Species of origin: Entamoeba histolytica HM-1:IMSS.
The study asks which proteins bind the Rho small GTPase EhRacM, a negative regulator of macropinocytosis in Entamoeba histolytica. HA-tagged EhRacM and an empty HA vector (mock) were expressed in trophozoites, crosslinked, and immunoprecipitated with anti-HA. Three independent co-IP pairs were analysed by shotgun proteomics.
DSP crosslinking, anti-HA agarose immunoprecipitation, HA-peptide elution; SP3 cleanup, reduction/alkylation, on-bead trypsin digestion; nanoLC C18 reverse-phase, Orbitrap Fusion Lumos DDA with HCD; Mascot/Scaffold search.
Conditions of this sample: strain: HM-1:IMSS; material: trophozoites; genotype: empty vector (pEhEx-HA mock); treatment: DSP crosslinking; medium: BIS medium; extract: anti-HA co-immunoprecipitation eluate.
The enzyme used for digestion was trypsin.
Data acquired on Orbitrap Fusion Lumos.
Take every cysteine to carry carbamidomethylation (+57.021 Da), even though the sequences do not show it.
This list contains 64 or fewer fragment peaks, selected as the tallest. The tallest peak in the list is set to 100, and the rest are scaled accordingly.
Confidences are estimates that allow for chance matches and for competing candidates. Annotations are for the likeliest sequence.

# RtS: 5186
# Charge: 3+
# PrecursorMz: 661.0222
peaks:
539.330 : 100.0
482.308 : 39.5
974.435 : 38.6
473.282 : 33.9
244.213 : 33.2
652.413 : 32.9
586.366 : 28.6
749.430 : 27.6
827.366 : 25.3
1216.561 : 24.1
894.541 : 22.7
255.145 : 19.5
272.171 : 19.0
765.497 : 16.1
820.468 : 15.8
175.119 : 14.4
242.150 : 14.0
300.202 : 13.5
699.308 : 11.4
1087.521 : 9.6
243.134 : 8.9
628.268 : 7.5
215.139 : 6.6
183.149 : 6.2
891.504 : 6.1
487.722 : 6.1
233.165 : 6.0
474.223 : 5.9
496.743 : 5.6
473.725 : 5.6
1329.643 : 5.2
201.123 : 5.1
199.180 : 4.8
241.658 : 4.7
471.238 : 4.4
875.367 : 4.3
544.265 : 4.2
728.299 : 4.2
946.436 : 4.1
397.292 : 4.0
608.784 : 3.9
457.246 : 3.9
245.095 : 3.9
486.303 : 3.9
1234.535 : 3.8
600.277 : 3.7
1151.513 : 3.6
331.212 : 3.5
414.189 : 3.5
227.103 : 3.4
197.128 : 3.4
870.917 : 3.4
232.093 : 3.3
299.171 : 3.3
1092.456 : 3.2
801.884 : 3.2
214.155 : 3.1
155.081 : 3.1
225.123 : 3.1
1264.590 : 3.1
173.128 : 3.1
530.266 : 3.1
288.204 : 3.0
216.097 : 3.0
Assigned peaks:
| m/z | ion |
|---|---|
| 175.119 | y1+ |
| 272.171 | y2+ |
| 482.308 | y4+ |
| 241.658 | y4++ |
| 539.330 | y5+ |
| 652.413 | y6+ |
| 765.497 | y7+ |
| 894.541 | y8+ |
| 628.268 | b5+ |
| 699.308 | b6+ |
| 827.366 | b7+ |
| 414.189 | b7++ |
| 974.435 | b8+ |
| 487.722 | b8++ |
| 1087.521 | b9+ |
| 544.265 | b9++ |
| 1216.561 | b10+ |
| 608.784 | b10++ |
| 1329.643 | b11+ |
| 255.145 | y2-NH3+ |
| 600.277 | b10-NH3++ |
| 201.123 | a2+ |
| 946.436 | a8+ |
| 155.081 | int. GP |
| 215.139 | int. IE-CO |
| 225.123 | int. IE-H2O |
| 243.134 | int. IE |
Call: VEDHFAQFIELLGPIPR - 0.99
Calculated mass: 1980.0469 Da; Intensity explained: 61%; Cleavages seen: 11 of 16; Protein: non-specific serine/threonine protein kinase (EHI_035500, C4LXY1); Observed mass: 1980.045 Da